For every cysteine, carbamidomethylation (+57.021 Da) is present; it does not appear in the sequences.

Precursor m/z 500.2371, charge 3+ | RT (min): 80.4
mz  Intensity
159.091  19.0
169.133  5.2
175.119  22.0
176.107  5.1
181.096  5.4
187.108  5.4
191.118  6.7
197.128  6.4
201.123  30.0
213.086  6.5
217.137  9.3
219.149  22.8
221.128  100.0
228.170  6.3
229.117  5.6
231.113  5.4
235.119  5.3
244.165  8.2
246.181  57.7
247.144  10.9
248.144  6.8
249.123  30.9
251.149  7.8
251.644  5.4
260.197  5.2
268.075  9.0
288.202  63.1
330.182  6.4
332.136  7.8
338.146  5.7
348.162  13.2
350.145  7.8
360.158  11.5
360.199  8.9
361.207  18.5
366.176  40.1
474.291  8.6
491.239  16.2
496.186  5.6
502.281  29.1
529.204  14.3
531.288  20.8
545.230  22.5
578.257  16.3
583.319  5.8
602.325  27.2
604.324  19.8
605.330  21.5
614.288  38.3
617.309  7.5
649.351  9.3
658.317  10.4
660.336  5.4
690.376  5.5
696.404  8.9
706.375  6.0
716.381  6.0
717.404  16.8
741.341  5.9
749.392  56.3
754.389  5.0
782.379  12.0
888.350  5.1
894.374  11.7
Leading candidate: DIHPDYHM(+15.99)IDVK
Match probability: 0.85
Next best: DIHPDYH(+15.99)MIDVK 0.15
Too few site-determining ions to place the modification firmly.
Molecular formula: C66H99N17O21S; Bonds covered: 6 of 11; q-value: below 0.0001; Protein: Large ribosomal subunit protein bL31 (rpmE, Q5LNE9); Neutral mass: 1497.689 Da; Stretches of unproven order: D1-I2, P4-D5, Y6-M8, V11-K12
Assigned peaks for the first candidate:
246.181,y_2
361.207,y_3
474.291,y_4
229.117,b_2
366.176,b_3
578.257,b_5
228.170,y_2-H2O
348.162,b_3-H2O
201.123,a_2
Probably mixed in: DRLDNPAILMGQR (3+, m/z 500.26): y_1 175.119, y_3 360.199, y_4 491.239, y_5 604.324, b_5 614.288, y_6 717.404, b_7 782.379

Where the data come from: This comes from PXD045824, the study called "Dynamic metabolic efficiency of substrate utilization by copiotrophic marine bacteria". The study's record names Alteromonas macleodii and Ruegeria pomeroyi DSS-3. The sample: strain: DSS-3; material: cells; medium: acetate. Enzymatic digestion was performed using trypsin. Spectra were acquired on Orbitrap Fusion.